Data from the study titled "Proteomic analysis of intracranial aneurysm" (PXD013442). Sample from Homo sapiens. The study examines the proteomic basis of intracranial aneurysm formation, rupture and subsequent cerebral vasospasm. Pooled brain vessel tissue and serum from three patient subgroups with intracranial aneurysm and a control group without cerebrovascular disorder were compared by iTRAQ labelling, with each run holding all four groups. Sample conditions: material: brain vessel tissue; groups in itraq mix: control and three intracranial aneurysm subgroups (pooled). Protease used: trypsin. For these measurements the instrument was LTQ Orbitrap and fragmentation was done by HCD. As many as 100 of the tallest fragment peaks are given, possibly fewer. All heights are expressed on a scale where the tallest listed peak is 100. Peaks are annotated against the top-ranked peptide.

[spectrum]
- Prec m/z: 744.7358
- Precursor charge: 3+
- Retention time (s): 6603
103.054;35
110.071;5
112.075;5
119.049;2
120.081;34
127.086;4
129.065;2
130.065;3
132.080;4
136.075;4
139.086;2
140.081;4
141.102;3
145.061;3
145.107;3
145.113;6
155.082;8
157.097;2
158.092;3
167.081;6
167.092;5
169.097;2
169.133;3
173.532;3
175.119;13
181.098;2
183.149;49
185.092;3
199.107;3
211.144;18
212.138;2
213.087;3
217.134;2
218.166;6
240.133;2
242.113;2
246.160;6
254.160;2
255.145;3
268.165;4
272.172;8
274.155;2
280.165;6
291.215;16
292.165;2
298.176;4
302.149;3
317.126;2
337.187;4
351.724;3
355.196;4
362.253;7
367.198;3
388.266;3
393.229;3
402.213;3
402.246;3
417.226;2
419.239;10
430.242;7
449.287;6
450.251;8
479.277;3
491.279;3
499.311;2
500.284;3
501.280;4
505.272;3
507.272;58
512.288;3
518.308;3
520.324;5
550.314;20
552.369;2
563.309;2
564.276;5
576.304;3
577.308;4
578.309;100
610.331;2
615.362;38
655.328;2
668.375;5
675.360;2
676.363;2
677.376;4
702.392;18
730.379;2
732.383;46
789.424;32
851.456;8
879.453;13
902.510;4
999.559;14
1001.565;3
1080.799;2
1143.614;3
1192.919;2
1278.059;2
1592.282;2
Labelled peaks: 120.081 imm. F, 127.086 int. PG-CO, 129.065 int. GA, 141.102 int. AP-CO, 145.061 int. GS, 155.082 int. PG, 157.097 int. SP-CO, 158.092 y1-NH3, 167.081 int. SP-H2O, 169.097 int. AP, 175.119 y1, 183.149 int. PL-CO, 185.092 int. SP, 211.144 int. PL, 218.166 a1, 242.113 int. GSP, 246.160 b1, 254.160 y2-H2O, 255.145 y2-NH3, 268.165 int. PLG, 272.172 y2, 280.165 int. SPL-H2O, 298.176 int. SPL, 302.149 int. PGF, 355.196 int. PLGS, 393.229 b2, 402.213 y3-NH3, 419.239 y3, 450.251 b3, 479.277 a4, 491.279 y9-H2O(2+), 500.284 y9(2+), 501.280 y4-NH3, 507.272 b4, 512.288 int. PGFPL, 518.308 y4, 550.314 a5, 563.309 y11-H2O(2+), 578.309 b5, 615.362 y5, 668.375 y13-H2O(2+), 675.360 b6, 677.376 y13(2+), 702.392 y6, 732.383 b7, 789.424 y7, 851.456 a8, 879.453 b8, 902.510 y8, 999.559 y9, 1143.614 y11
Likeliest peptide: [iTRAQ4plex]-TFGGAPGFPLGSPLSSPVFPR (prob. 99%)
Modified residues: an iTRAQ 4-plex tag on the N-terminus; Molecular formula: C103[13C]3H158N25[15N]O27; Precursor mass error: -0.2 ppm; Bonds covered: 18 of 20; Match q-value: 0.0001; Taxon: Homo sapiens; Order not fixed by the main ion series: P9-L10, G11-S12